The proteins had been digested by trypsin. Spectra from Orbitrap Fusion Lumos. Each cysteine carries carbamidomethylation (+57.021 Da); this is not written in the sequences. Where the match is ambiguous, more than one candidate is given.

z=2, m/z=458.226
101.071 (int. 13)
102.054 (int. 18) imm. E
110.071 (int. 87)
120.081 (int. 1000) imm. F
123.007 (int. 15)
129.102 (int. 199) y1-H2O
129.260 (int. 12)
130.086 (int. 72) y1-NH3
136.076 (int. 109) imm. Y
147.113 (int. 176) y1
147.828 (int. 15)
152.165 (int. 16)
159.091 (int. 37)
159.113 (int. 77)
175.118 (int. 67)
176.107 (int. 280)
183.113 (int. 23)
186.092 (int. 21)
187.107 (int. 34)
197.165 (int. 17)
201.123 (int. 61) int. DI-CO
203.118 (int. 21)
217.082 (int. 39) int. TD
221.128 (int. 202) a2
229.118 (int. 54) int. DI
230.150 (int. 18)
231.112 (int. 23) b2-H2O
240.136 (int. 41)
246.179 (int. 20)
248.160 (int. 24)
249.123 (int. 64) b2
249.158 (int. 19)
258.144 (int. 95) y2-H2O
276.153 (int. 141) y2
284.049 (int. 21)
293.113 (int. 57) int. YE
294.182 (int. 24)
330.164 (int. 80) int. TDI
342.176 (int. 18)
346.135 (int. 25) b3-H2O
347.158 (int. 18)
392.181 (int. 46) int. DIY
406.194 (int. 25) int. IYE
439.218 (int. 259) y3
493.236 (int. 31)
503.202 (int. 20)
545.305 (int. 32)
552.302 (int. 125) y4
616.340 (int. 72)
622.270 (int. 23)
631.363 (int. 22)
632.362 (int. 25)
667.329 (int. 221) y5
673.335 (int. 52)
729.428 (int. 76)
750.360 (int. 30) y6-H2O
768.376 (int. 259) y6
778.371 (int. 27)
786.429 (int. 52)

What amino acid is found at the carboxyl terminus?
K, that is, lysine.

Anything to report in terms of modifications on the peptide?
No reportable modification.

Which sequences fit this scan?
FTDIYEK 0.99

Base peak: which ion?
At m/z 120.081: imm. F, corresponding to the immonium ion of phenylalanine.